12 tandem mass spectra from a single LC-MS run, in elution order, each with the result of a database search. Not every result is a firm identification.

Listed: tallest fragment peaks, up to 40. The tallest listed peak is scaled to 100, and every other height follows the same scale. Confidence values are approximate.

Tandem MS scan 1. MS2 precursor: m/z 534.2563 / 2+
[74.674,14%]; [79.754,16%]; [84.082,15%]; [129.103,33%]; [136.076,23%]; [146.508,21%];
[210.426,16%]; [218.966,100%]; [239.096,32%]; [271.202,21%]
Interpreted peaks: -
Suggested sequence: no confident match

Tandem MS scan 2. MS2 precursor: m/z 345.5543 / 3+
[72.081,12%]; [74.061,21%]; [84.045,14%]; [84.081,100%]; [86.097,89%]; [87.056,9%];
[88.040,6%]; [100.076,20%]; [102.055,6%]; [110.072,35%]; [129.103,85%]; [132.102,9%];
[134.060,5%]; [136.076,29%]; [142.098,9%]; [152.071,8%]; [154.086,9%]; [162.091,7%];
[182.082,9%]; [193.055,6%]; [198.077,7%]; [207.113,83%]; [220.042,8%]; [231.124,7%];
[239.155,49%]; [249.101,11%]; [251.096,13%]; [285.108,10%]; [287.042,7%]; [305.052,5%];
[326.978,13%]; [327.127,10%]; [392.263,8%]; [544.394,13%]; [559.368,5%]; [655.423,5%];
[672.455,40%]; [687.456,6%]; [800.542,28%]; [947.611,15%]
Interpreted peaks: 84.08 is imm(K-NH3); 86.10 is imm(L/I); 207.11 is a2; 672.46 is y5; 800.54 is y6; 947.61 is y7; 84.05 is imm(Q-NH3); 544.39 is y4; 132.10 is y1; 392.26 is y6-NH3++; 655.42 is y5-NH3
Suggested sequence: SFKQKRKL
Match probability: 98%

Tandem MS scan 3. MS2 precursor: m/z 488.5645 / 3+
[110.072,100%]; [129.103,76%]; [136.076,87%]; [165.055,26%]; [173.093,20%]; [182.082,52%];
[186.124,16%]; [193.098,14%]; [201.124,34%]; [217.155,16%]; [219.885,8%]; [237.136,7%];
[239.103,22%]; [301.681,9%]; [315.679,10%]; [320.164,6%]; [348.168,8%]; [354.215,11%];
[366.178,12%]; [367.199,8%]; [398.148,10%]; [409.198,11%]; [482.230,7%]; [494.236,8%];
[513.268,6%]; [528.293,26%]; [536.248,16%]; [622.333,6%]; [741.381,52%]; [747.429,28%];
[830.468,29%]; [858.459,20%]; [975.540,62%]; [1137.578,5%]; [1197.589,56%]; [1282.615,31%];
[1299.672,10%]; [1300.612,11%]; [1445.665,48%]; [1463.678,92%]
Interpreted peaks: -
Suggested sequence: no confident match
Seems to contain ions of: DLHQKHVV (2+, m/z 488.27): 217.16 is y2; 354.22 is y3; 366.18 is b3; 494.24 is b4; 622.33 is b5; 747.43 is y6; 858.46 is b7

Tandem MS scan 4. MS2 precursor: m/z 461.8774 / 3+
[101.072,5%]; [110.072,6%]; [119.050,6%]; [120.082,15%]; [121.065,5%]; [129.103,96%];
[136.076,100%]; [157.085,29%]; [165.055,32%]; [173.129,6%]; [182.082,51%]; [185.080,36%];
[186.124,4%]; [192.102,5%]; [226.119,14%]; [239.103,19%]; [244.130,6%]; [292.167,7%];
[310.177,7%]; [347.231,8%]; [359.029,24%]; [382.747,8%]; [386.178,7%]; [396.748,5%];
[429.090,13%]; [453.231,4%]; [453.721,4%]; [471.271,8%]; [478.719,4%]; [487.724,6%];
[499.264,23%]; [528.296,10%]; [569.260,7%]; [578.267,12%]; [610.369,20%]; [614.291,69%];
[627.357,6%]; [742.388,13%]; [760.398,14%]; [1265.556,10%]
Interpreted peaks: -
Suggested sequence: none found

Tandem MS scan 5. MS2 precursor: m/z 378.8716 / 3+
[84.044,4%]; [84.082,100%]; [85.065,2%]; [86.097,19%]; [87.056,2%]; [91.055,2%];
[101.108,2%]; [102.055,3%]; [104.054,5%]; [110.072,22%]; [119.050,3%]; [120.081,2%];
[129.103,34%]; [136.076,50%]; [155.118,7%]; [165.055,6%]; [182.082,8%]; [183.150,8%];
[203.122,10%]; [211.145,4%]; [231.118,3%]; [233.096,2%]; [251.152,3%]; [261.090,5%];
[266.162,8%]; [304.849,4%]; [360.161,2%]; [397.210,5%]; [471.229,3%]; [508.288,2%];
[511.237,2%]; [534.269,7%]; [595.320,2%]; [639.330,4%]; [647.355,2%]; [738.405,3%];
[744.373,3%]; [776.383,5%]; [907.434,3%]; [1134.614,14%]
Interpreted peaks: 84.08 is imm(K-NH3); 136.08 is imm(Y); 110.07 is imm(H); 86.10 is imm(L/I); 182.08 is y1; 534.27 is y4; 104.05 is imm(M); 397.21 is y3; 84.04 is imm(E-H2O); 211.15 is b2-NH3; 907.43 is y7; 738.41 is b6; 102.06 is imm(E); 471.23 is b4-NH3; 511.24 is int MEIH; 101.11 is a1; 647.36 is y5; 360.16 is int VME
Suggested sequence: KVMEIHSKY
Match probability: 70%
Next best: KVMELHKSY, 15%
Another sequence also explains some of the peaks.

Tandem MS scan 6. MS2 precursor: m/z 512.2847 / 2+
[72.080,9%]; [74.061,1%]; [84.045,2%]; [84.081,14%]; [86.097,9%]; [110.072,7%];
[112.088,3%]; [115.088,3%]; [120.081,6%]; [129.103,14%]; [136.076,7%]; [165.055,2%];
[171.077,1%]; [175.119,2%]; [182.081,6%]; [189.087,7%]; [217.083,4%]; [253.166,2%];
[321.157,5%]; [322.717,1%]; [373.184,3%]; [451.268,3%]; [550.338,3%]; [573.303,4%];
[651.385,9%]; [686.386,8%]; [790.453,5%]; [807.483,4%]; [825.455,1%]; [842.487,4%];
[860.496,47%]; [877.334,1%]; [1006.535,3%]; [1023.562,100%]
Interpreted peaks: 1023.56 is p; 72.08 is imm(V); 651.39 is y5; 86.10 is imm(L/I); 686.39 is b6; 136.08 is imm(Y); 189.09 is a2; 182.08 is y1; 321.16 is y2-NH3; 790.45 is y6-NH3; 807.48 is y6; 217.08 is b2; 573.30 is b5; 842.49 is b7; 373.18 is b3; 550.34 is y4; 112.09 is imm(R-NH3); 451.27 is y3; 84.05 is imm(E-H2O); 825.46 is b7-NH3; 74.06 is imm(T)
Suggested sequence: SERTVLRY
Match probability: 98%

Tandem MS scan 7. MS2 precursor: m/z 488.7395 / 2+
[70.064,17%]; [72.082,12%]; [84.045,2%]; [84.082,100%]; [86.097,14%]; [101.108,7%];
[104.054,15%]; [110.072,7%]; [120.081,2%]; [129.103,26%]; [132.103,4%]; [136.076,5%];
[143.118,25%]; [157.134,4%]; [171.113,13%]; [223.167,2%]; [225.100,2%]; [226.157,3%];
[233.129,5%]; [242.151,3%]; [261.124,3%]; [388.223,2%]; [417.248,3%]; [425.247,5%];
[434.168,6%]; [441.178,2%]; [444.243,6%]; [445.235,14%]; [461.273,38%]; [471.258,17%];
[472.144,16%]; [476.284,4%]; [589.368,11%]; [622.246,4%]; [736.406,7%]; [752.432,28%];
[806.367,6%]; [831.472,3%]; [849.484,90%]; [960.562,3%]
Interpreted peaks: 143.12 is a2; 86.10 is imm(L/I); 171.11 is b2; 72.08 is imm(V); 110.07 is imm(H); 434.17 is y3; 806.37 is y7; 136.08 is imm(Y); 622.25 is y5; 242.15 is b3
Suggested sequence: AVAITSHDY
Match probability: 50%

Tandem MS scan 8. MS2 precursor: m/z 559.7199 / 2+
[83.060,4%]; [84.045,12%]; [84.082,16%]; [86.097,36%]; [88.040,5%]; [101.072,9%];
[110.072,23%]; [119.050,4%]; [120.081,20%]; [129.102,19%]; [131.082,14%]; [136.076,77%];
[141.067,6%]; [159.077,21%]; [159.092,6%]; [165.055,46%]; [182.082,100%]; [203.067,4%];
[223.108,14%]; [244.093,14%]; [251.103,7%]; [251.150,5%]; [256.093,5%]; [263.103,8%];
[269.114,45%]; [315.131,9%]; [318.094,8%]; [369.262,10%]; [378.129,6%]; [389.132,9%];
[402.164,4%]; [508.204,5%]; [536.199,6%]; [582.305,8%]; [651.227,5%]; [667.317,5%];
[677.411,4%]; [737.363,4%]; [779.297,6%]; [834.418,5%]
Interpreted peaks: 182.08 is y1; 136.08 is imm(Y); 269.11 is y2; 159.08 is b2; 120.08 is imm(F); 131.08 is a2; 244.09 is int DQ; 84.05 is imm(Q-NH3); 315.13 is int DQA; 389.13 is b4; 101.07 is imm(Q); 263.10 is int DF; 318.09 is int SDD; 251.10 is y2-H2O; 378.13 is int DDF; 141.07 is b2-H2O; 536.20 is b5; 651.23 is b6; 256.09 is b3-H2O; 508.20 is a5; 88.04 is imm(D); 402.16 is int DQAS; 203.07 is int SD
Suggested sequence: ASDDFDQASY
Match probability: 99%

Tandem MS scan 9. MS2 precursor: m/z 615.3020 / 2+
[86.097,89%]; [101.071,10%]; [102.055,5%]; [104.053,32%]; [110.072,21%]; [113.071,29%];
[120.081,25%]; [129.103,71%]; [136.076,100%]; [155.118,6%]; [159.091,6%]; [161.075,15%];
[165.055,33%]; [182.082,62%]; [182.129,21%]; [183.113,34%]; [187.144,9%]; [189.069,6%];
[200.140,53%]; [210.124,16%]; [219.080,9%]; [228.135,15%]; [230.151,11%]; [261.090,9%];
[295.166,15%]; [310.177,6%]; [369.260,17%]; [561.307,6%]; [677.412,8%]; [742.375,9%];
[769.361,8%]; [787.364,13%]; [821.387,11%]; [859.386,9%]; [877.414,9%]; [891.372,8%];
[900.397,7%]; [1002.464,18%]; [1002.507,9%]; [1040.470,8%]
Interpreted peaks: 136.08 is imm(Y); 86.10 is imm(L/I); 182.08 is y1; 200.14 is a2; 104.05 is imm(M); 1002.46 is y8; 210.12 is b2-H2O; 295.17 is y2; 228.14 is b2; 787.36 is b7-NH3; 230.15 is int TK; 101.07 is a1; 261.09 is int ME; 742.38 is y6; 219.08 is int SM; 102.06 is imm(E)
Suggested sequence: QVMETKSMLY
Match probability: 85%

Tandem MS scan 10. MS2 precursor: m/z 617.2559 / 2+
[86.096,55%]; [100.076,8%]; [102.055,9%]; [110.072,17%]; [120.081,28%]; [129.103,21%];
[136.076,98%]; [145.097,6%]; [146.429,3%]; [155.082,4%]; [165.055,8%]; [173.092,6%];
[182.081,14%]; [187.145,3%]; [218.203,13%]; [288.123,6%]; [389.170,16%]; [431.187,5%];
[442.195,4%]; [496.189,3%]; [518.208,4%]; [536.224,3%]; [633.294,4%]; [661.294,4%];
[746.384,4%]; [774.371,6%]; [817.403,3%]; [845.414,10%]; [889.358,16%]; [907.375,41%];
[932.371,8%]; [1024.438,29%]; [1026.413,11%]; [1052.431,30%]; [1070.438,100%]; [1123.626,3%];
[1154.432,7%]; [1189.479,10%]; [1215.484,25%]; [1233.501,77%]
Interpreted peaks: -
Suggested sequence: unassigned

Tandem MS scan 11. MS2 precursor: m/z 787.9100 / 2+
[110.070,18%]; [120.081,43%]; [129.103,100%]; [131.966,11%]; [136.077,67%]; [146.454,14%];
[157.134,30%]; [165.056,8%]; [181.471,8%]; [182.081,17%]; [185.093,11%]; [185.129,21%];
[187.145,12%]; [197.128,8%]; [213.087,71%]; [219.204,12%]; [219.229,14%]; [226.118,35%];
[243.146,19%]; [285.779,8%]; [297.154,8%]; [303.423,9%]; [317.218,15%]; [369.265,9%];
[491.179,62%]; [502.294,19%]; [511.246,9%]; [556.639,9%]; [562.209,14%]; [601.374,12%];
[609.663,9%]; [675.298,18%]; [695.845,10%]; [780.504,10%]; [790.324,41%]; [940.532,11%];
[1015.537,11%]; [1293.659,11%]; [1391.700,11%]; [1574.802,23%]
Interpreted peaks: -
Suggested sequence: no reliable match

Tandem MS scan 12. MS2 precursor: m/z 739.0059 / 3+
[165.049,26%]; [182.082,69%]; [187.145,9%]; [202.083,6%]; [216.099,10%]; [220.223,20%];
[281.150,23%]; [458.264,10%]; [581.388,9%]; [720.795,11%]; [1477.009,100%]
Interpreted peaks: -
Suggested sequence: no reliable match

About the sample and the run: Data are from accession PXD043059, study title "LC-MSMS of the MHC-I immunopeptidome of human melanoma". organism=Homo sapiens. Sample details: extract: MHC class I immunoprecipitated peptides. Was there a digestion step? No, the peptides were measured without protease treatment. Run on orbitrap.